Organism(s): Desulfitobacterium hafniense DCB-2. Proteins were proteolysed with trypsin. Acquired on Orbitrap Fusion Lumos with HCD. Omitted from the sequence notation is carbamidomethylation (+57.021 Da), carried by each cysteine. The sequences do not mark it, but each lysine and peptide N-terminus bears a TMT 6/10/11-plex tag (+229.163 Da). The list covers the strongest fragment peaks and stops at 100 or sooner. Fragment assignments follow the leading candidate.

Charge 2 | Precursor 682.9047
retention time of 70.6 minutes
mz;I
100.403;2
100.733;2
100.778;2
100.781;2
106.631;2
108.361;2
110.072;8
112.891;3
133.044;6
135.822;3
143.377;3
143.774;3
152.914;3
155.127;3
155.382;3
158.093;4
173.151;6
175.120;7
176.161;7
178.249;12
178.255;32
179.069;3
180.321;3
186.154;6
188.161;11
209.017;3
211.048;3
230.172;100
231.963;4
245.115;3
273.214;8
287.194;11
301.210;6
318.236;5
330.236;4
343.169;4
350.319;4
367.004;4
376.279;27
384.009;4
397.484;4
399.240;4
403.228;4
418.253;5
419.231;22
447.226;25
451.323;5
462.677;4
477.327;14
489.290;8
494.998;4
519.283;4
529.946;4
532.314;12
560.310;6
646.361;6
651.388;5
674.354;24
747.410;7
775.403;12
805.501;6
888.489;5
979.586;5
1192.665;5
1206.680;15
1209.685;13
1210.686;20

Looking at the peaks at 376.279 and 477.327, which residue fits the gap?
Gap of 101.048 observed, consistent with residue mass 101.048 for threonine (T).

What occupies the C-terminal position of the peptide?
Lysine, written K.

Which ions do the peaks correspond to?
y1 376.279, y2 477.327, y5 805.501, b1 287.194, b2 447.226, b3 560.310, b4 674.354, b5 775.403, b6 888.489, a2 419.231, a3 532.314, a4 646.361, a5 747.410, imm(C(cam)) 133.044, intact tag 230.172

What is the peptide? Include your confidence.
GCINTLTK
Est. probability: 0.99

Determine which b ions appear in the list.
b1, b2, b3, b4, b5 and b6.